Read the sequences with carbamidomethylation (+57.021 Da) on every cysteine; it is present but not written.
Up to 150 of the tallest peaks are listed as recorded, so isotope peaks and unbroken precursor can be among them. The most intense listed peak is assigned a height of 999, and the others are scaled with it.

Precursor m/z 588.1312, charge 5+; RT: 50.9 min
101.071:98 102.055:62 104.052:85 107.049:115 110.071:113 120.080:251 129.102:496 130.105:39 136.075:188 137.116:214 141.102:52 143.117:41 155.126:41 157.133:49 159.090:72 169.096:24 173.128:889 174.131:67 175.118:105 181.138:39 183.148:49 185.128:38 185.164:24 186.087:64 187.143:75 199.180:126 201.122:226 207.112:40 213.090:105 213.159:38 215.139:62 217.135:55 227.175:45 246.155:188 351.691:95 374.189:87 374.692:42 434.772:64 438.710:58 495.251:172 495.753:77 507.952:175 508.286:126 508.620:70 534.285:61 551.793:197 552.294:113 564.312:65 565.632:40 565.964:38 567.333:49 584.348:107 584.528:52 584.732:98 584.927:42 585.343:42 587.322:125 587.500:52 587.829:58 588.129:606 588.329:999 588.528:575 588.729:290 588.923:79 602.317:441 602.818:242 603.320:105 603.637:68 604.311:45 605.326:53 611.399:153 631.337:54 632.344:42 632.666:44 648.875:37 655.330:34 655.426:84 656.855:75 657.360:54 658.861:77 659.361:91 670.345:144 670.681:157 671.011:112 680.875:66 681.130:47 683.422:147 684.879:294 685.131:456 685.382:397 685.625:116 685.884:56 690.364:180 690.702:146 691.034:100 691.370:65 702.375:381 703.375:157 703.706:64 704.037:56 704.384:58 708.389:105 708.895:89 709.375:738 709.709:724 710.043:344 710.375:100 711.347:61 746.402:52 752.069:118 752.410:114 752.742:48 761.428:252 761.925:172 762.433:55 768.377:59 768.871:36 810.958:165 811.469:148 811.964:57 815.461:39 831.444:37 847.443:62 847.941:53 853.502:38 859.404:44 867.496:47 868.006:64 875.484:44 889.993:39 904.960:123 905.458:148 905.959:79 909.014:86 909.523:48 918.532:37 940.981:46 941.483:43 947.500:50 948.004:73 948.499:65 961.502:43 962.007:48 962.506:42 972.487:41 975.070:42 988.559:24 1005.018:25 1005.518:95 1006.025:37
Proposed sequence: SIIRNVKGPVREGDVLTLLESEREAR (99%)
Mass error: -0.2 ppm
Explained intensity: 57%
Bonds covered: 14 of 25
Fragment assignments: 102.06 E immonium, 173.13 a2, 174.13 a2 isotope, 175.12 y1, 185.16 internal-VL-CO, 187.14 internal-LT-CO, 199.18 internal-II-CO, 201.12 b2, 213.16 internal-VL, 215.14 internal-LT, 227.18 internal-II, 246.16 y2, 374.19 y6^2, 374.69 y6^2 isotope, 434.77 b8^2, 438.71 y7^2, 495.25 y8^2, 495.75 y8^2 isotope, 507.95 b14^3, 508.29 b14^3 isotope, 508.62 b14^3 2nd isotope, 551.79 y9^2, 552.29 y9^2 isotope, 584.35 b5, 584.53 precursor-H2O^5, 584.73 precursor-H2O^5 isotope, 588.13 precursor^5, 588.33 precursor^5 isotope, 588.53 precursor^5 2nd isotope, 588.73 precursor^5 3rd isotope, 602.32 y10^2, 602.82 y10^2 isotope, 603.32 y10^2 2nd isotope, 655.43 a6, 658.86 y11^2, 659.36 y11^2 isotope, 683.42 b6, 690.36 y18^3, 690.70 y18^3 isotope, 691.03 y18^3 2nd isotope, 691.37 y18^3 3rd isotope, 708.39 y12^2, 708.90 y12^2 isotope, 709.38 y19^3, 709.71 y19^3 isotope, 710.04 y19^3 2nd isotope, 710.38 y19^3 3rd isotope, 752.07 y20^3, 752.41 y20^3 isotope, 752.74 y20^3 2nd isotope, 761.43 b14^2, 761.93 b14^2 isotope, 762.43 b14^2 2nd isotope, 810.96 b15^2, 867.50 b16^2, 909.01 b17-H2O^2, 909.52 b17-H2O^2 isotope

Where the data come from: The specimen is from Homo sapiens. Conditions of this sample: material: cell lysate; method: SILAC, Q Exactive; silac pair: MCF-10A vs MCF-7. Enzyme used for proteolysis: trypsin. The method of fragmentation was HCD.